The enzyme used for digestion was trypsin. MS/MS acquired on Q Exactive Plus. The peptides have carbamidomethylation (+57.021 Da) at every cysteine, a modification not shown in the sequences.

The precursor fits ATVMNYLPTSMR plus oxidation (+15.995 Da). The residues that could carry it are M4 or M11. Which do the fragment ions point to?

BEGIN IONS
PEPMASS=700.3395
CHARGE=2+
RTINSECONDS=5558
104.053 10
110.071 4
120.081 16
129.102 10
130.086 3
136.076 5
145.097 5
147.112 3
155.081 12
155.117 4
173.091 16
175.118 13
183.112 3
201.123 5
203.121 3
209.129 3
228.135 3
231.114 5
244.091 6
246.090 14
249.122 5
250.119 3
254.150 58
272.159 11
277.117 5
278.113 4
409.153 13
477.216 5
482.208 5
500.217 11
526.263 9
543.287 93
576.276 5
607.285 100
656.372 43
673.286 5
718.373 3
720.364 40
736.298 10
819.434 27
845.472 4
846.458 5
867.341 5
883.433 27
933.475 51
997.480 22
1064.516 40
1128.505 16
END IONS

Evidence: y5 at 607.285, y6 at 720.364 and y7 at 883.433. Fits M11. Does not fit M4. The modification is placed on M11, which gives ATVMNYLPTSM(+15.99)R.

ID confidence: 0.99
Annotated peaks: 104.05 [immonium M]; 136.08 [immonium Y]; 145.10 [a2]; 155.08 [b2-H2O]; 173.09 [b2]; 175.12 [y1]; 183.11 [TV-H2O internal]; 201.12 [TV internal]; 203.12 [VM-CO internal]; 231.11 [VM internal]; 246.09 [MN internal]; 250.12 [NY-CO internal]; 254.15 [b3-H2O]; 272.16 [b3]; 278.11 [NY internal]; 409.15 [MNY internal]; 500.22 [b5-NH3]; 543.29 [y5-CH4SO]; 607.29 [y5]; 656.37 [y6-CH4SO]; 720.36 [y6]; 819.43 [y7-CH4SO]; 883.43 [y7]; 933.48 [y8-CH4SO]; 997.48 [y8]; 1064.52 [y9-CH4SO]; 1128.51 [y9]